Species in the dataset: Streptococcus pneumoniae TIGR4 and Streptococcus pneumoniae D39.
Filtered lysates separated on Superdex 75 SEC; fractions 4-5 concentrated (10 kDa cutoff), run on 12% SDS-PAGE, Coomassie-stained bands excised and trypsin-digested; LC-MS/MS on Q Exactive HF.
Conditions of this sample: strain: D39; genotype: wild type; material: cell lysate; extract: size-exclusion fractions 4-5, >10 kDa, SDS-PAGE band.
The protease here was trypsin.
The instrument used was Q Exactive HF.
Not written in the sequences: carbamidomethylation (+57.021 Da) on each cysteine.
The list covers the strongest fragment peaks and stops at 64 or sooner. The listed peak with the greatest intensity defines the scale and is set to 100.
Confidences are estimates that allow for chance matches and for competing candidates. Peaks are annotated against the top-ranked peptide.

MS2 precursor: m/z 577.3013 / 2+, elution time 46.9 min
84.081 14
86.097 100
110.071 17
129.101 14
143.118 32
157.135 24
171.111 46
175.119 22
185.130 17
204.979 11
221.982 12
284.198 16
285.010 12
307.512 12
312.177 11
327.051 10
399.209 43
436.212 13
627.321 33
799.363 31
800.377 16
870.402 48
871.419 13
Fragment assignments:
m/z 175.119: y1
m/z 399.209: y3
m/z 627.321: y5
m/z 799.363: y7
m/z 870.402: y8
m/z 171.111: b2
m/z 284.198: b3
m/z 143.118: a2
m/z 157.135: internal-AI-CO
m/z 185.130: internal-AI
m/z 86.097: imm L/I
m/z 110.071: imm H
Call: VAIAGDLDHSR (99%)
Elemental formula: C48H80N16O17 | Calculated monoisotopic mass: 1152.5887 Da | Bond coverage: 6 of 10 | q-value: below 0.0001